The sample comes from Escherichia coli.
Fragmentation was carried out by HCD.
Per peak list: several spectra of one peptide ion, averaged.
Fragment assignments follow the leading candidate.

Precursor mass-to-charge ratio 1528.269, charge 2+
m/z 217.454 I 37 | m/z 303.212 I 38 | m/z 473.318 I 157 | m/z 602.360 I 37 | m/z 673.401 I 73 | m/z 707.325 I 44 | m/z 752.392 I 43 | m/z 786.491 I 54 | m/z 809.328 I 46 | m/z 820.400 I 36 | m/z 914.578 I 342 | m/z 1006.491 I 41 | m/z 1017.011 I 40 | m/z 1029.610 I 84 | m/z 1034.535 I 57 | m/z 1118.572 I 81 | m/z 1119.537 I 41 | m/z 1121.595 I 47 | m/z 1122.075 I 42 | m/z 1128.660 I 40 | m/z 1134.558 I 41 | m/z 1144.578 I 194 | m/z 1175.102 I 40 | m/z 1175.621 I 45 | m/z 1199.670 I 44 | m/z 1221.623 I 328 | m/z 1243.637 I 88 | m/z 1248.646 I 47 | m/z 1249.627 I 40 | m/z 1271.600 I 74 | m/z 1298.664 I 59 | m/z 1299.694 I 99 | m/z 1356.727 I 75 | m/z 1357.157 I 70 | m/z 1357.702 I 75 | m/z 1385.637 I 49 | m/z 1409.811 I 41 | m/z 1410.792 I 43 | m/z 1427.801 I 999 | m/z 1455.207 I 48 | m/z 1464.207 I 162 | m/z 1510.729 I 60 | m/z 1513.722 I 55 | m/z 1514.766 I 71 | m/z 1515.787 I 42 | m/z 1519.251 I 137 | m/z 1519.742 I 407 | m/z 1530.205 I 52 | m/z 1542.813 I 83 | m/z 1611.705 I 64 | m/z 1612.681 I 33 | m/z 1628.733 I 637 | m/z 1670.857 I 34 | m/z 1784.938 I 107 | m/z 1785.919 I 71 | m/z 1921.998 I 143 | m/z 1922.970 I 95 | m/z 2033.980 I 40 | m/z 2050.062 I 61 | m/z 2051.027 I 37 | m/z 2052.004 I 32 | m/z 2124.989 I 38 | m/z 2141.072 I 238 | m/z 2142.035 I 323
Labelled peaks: {"303.212": "y2", "473.318": "y4", "602.360": "y5", "673.401": "y6", "786.491": "y7", "914.578": "y8", "1029.610": "y9", "1128.660": "y10", "1427.801": "y13", "1542.813": "y14", "1670.857": "y15", "1784.938": "y16", "1921.998": "y17", "2050.062": "y18", "1118.572": "y19(2+)", "1175.102": "y20(2+)", "1248.646": "y21(2+)", "707.325": "b6", "820.400": "b7", "1006.491": "b8", "1134.558": "b9", "1271.600": "b10", "1385.637": "b11", "1513.722": "b12", "1628.733": "b13", "1455.207": "b25(2+)", "1409.811": "y13-18", "1410.792": "y13-17", "1017.011": "y18-17(2+)", "1611.705": "b13-17", "2124.989": "b18-17", "1519.251": "precursor-18(2+)", "1519.742": "precursor-17(2+)", "1175.621": "y20(2+) iso1", "1785.919": "y16 iso1", "1922.970": "y17 iso1"}
Candidate: ITESEFLWQHNQDPMAVDKLAEGIRK (confidence 0.99)
Calculated mass: 3054.5233 Da | Matched intensity: 64% | Cleavages seen: 18 of 25